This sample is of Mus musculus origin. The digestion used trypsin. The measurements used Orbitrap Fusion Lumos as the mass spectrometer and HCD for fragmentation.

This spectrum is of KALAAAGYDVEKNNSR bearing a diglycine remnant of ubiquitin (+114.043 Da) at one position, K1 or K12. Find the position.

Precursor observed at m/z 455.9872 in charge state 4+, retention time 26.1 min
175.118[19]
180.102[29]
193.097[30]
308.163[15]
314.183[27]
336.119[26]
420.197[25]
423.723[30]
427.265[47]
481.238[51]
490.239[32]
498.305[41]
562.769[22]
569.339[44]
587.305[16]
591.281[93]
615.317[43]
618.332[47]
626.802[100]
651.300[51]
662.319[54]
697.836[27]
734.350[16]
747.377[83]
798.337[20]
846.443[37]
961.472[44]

The modified residue is K1: K(gg)ALAAAGYDVEKNNSR. Judged by y10++ at 591.281, y11++ at 626.802 and y6 at 747.377, the fit is to K1 and not to K12.

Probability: 99%
What each peak is:
y1 175.118
y4 490.239
y5 618.332
y6 747.377
y7 846.443
y7++ 423.723
y8 961.472
y8++ 481.238
y9++ 562.769
y10++ 591.281
y11++ 626.802
y12++ 662.319
y13++ 697.836
b2 314.183
b3 427.265
b4 498.305
b5 569.339
internal GYD 336.119